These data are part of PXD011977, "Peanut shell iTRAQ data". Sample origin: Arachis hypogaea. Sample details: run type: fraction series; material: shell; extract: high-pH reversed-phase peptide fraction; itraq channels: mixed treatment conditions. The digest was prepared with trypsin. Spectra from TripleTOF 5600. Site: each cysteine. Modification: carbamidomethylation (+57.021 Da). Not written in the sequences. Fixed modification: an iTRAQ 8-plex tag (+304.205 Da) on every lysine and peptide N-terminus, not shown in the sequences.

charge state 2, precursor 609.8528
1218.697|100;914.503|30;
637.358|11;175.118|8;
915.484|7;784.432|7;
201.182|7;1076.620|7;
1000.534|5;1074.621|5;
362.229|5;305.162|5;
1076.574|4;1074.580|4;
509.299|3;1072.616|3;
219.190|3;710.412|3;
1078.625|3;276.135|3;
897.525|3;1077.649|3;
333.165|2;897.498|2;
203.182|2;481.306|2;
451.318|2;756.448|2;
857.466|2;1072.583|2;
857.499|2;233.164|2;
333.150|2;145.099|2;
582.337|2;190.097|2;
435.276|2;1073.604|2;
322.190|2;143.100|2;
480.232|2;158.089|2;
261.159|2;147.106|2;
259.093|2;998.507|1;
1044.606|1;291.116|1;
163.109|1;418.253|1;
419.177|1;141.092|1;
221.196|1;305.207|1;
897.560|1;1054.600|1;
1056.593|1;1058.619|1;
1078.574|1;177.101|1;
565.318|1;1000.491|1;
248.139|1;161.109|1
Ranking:
1. GFQFLFR (99%)
Modified residues: only the fixed ones
Elemental formula: C53[13C]7H87N14[15N]O12
Precursor error: +3.8 ppm
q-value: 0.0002
Observed mass: 1217.691 Da
Order taken from the database: none
Ion assignments:
1218.697|100 (precursor);914.503|30 (?);
637.358|11 (b3);175.118|8 (y1);
915.484|7 (?);784.432|7 (b4);
201.182|7 (?);1076.620|7 (?);
1000.534|5 (?);1074.621|5 (?);
362.229|5 (b1);305.162|5 (y2-NH3);
1076.574|4 (?);1074.580|4 (?);
509.299|3 (b2);1072.616|3 (?);
219.190|3 (?);710.412|3 (y5);
1078.625|3 (?);276.135|3 (?);
897.525|3 (b5);1077.649|3 (?);
333.165|2 (?);897.498|2 (?);
203.182|2 (?);481.306|2 (a2);
451.318|2 (?);756.448|2 (?);
857.466|2 (y6);1072.583|2 (?);
857.499|2 (?);233.164|2 (?);
333.150|2 (?);145.099|2 (?);
582.337|2 (y4);190.097|2 (?);
435.276|2 (y3);1073.604|2 (?);
322.190|2 (y2);143.100|2 (?);
480.232|2 (?);158.089|2 (y1-NH3);
261.159|2 (?);147.106|2 (?);
259.093|2 (?);998.507|1 (?);
1044.606|1 (?);291.116|1 (?);
163.109|1 (?);418.253|1 (?);
419.177|1 (?);141.092|1 (?);
221.196|1 (?);305.207|1 (?);
897.560|1 (?);1054.600|1 (?);
1056.593|1 (?);1058.619|1 (?);
1078.574|1 (?);177.101|1 (?);
565.318|1 (y4-NH3);1000.491|1 (?);
248.139|1 (?);161.109|1 (?)